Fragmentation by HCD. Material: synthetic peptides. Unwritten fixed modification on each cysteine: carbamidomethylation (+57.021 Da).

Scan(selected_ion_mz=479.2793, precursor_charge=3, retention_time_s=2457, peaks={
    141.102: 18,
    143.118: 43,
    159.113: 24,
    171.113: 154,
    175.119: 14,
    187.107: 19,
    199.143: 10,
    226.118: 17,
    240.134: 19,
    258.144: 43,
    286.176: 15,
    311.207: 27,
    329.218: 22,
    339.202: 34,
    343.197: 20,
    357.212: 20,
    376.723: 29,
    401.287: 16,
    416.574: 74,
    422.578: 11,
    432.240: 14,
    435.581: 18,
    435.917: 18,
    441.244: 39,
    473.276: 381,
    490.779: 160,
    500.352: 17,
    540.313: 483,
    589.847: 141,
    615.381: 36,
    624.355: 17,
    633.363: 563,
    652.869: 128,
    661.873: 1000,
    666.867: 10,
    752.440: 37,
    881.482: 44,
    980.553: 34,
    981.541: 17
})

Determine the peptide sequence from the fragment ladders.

The precursor appears at m/z 479.2793 with charge 3+; its neutral mass is 1434.816 Da.

y ions, from the C-terminus, starting at water plus a proton (19.018):
y1 175.119: +156.101 = R
y3 401.287: +226.168 = a mass that would fit L/I + L/I
y4 500.352: +99.065 = V
y5 615.381: +115.029 = D
y6 752.440: +137.059 = H
y7 881.482: +129.042 = E
y8 980.553: +99.071 = V
Last y -> MH+ (whole peptide): 455.27 = an open gap

b-ion series, N-terminus onward, starting at 1.007 (a proton):
b2 171.113: +170.106 = maybe A + V, or G + L/I; order not shown
b3 258.144: +87.031 = S
b4 357.212: +99.068 = V

The complement of y 980.553 lies 99.07 from b 357.212: V

The steps fix (170.106 Da)SVVVEHDV(226.168 Da)R, where a mass stands for residues that they leave open.

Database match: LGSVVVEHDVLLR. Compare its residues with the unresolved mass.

170.106 Da is LG, whose residues add up to 170.106.
226.168 Da is LL, whose residues add up to 226.168.
Total: 1434.819 Da calculated, 1434.816 Da from the precursor.

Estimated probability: 99%
Annotation: 143.118: a2 | 159.113: SV-28 internal | 171.113: b2 | 175.119: y1 | 187.107: SV internal | 199.143: VV internal | 240.134: b3-18 | 258.144: b3 | 286.176: SVV internal | 329.218: a4 | 339.202: b4-18 | 343.197: GSVV internal | 357.212: b4 | 376.723: y6^2 | 401.287: y3 | 422.578: y11^3 | 432.240: y7-18^2 | 441.244: y7^2 | 473.276: parent-18^3 | 490.779: y8^2 | 500.352: y4 | 540.313: y9^2 | 589.847: y10^2 | 615.381: y5 | 624.355: y11-18^2 | 633.363: y11^2 | 652.869: y12-18^2 | 661.873: y12^2 | 752.440: y6 | 881.482: y7 | 980.553: y8